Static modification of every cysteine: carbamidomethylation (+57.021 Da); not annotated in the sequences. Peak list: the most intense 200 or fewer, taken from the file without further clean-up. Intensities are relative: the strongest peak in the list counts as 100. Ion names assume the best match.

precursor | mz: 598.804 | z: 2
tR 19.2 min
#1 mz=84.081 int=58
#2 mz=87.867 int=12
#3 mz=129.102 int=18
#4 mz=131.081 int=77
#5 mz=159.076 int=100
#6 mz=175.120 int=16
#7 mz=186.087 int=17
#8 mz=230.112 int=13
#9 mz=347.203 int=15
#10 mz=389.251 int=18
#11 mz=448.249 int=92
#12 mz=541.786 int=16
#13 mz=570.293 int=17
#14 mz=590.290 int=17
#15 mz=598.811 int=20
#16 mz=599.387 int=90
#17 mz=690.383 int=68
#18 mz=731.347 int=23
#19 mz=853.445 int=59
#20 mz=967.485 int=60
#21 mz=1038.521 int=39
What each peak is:
ion	m/z
a2	131.081
b2	159.076
y1	175.120
int AN	186.087
b3	230.112
y3	347.203
y4	448.249
parent-NH3²⁺	590.290
y5	690.383
b6-H2O	731.347
y6	853.445
y7	967.485
y8	1038.521
Likeliest peptide: SAANYK(+114.04)TATR (prob. 99%)
Modifications: a diglycine remnant of ubiquitin on K6
Formula: C49H81N17O18
Theoretical neutral mass: 1195.5945 Da
Explained intensity: 70%
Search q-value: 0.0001
Protein: Inositol 1,4,5-trisphosphate-gated calcium channel ITPR3 (Itpr3, P70227)
Location: 1565-1574
Protein's organism: Mus musculus
Measured neutral mass: 1195.593 Da

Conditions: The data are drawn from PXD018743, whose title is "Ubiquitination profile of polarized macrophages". Species of origin: Mus musculus. Sample conditions: material: macrophages; treatment: vehicle (PBS); extract: K-ε-GG ubiquitin remnant peptide enrichment. Digested with trypsin. Data were collected with HCD fragmentation on Q Exactive.